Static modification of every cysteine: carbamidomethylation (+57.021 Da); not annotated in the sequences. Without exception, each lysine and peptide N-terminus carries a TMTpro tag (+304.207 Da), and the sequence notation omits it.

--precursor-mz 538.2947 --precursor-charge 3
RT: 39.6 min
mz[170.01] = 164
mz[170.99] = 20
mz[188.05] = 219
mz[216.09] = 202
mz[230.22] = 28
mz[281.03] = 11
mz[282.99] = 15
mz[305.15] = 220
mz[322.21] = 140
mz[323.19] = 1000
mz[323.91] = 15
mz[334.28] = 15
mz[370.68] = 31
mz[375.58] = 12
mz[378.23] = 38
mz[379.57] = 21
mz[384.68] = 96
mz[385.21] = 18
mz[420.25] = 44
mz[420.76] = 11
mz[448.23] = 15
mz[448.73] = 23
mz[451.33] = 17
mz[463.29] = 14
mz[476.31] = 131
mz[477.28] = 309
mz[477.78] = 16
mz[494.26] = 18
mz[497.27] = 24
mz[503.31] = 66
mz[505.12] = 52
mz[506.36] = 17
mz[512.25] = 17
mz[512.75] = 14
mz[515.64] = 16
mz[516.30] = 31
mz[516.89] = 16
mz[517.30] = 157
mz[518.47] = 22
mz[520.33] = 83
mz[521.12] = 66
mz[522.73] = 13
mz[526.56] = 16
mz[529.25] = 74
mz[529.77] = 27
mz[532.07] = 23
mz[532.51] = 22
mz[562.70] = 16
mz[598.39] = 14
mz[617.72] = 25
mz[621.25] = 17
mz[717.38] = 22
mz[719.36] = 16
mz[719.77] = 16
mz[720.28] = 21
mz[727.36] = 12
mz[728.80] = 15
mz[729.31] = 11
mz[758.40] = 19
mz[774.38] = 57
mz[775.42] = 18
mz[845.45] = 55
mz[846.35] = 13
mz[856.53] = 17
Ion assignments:
  717.38 y7
  774.38 y8
  845.45 y9
  384.68 b5(2+)
  420.25 b6(2+)
  448.73 b7(2+)
  477.28 b8(2+)
  516.30 b3-H2O
  517.30 b3-NH3
  775.42 y8+i
  846.35 y9+i
Leading candidate: ASAPHAGGAALTER 99%
Formula: C62[13C]7H114N20[15N]2O22 | Error: -1.9 ppm | Intensity explained: 21% | Bonds covered: 4 of 13 | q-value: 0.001 | Taxon: Streptomyces formicae | Neutral mass: 1611.862 Da

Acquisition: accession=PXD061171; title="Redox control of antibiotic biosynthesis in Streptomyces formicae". In terms of species, the sample is from Streptomyces formicae. The sample: material: whole-cell biomass; medium: SFM agar; time: 5 days growth. The proteins had been digested by trypsin. How were the spectra acquired? On Orbitrap Eclipse, using CID. Low-resolution MS/MS; allow 0.5 m/z on fragment masses.